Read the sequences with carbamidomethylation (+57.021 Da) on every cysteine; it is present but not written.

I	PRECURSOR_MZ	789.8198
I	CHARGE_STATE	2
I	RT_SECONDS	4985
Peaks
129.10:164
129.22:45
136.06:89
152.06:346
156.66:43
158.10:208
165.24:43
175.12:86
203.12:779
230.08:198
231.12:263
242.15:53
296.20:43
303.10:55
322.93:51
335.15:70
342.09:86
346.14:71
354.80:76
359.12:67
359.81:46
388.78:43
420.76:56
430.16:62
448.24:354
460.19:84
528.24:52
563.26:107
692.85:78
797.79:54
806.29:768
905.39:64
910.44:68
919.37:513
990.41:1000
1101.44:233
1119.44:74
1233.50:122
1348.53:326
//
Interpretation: GM[+15.9949]PTGEAMVAFES[+79.9663]R
Confidence: 0.90
Calculated monoisotopic mass: 1577.6255 Da
Error: -0.3 ppm
Explained intensity: 30%
Bond coverage: 4 of 13
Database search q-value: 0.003
Protein match: RNA-binding protein 12 (RBM12, Q9NTZ6)
Protein's organism: Homo sapiens
Residues the ladder does not order: G1-G5, M8-S13
Fragment assignments:
| m/z | ion |
|---|---|
| 175.12 | y1 |
| 346.14 | int. M[+15.9949]PT |
| 460.19 | b5 |
| 919.37 | y7 |
| 990.41 | y8 |
| 1101.44 | y9-H2O |
| 1119.44 | y9 |

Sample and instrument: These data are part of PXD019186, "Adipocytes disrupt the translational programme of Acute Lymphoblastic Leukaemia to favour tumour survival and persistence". The sample analysed here came from Homo sapiens. The study asks how bone marrow adipocytes change the signalling of acute lymphoblastic leukaemia cells. Nalm-6 cells were co-cultured with 3T3-L1 adipocytes or pre-adipocytes for 24 or 72 h, then profiled by label-free phosphoproteomics. There were two biological replicates per condition, each injected twice. Sample conditions: strain: Nalm-6; material: leukaemia cells isolated from co-culture; health: acute lymphoblastic leukaemia; medium: RPMI 1640 with 10% FBS; extract: phosphopeptides (TiO2 enrichment). The proteins had been digested by trypsin. Source instrument: Q Exactive.